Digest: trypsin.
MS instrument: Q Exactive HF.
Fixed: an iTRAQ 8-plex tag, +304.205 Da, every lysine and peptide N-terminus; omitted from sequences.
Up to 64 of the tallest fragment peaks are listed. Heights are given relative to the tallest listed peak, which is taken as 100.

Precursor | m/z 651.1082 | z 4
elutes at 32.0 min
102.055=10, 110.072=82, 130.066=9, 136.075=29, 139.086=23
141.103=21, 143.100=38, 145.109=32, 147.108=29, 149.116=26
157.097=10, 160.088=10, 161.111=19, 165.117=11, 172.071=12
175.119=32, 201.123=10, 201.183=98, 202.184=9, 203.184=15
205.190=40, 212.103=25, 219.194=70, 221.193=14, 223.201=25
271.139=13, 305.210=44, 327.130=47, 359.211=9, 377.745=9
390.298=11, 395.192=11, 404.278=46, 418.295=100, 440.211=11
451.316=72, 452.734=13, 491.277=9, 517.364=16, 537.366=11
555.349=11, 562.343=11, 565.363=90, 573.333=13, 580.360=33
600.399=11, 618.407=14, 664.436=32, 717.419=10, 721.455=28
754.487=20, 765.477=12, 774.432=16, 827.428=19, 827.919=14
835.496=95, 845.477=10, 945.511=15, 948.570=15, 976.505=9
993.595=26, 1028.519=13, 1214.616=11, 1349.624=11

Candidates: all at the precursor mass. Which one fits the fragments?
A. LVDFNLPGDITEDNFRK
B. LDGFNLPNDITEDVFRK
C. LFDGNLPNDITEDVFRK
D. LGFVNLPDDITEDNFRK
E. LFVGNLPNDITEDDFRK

E
In terms of matched b and y ions, the counts are 5 for A, 4 for B, 5 for C, 8 for D and 11 for E.

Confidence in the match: almost certain, 99%
Annotated peaks: 418.295 (b1) | 835.496 (b5) | 565.363 (b2) | 451.316 (y1) | 327.130 (internal PND) | 305.210 (intact tag) | 664.436 (b3) | 721.455 (b4) | 754.487 (y3) | 827.428 (y11^2) | 948.570 (b6) | 271.139 (internal VGN) | 390.298 (a1) | 1214.616 (y7) | 440.211 (internal LPND) | 537.366 (a2) | 102.055 (imm E) | 377.745 (y3^2)
Looks chimeric with: VITFIDLAGHEK, 3+, precursor 651.05. Ions: 517.364 (b2) | 580.360 (y2) | 618.407 (b3) | 717.419 (y3) | 765.477 (b4) | 845.477 (y5) | 993.595 (b6)